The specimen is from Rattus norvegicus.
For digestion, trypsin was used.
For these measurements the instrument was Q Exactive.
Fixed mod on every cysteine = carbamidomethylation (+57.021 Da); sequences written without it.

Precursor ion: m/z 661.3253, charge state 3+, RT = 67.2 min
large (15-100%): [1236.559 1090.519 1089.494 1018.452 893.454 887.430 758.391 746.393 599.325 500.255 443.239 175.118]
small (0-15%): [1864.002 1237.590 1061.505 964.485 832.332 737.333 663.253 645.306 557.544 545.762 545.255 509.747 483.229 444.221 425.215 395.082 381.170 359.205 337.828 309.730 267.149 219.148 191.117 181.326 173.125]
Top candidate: RLDMELEMAFFVGPGNR (0.99)
Chemical formula: C87H136N24O25S2
Error: -0.5 ppm
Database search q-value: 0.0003
Source protein: Fumarylacetoacetase (Fah, P25093)
Taxon: Rattus norvegicus
Precursor neutral mass: 1980.954 Da
Order not shown by the fragments: R1-E5, P14-N16
Fragment assignments: 175.118: y1, 443.239: y4, 444.221: b7²⁺, 483.229: y5-NH3, 500.255: y5, 509.747: b8²⁺, 545.255: b9²⁺, 599.325: y6, 645.306: b5, 746.393: y7, 758.391: b6, 887.430: b7, 893.454: y8, 964.485: y9, 1018.452: b8, 1061.505: a9, 1089.494: b9, 1236.559: b10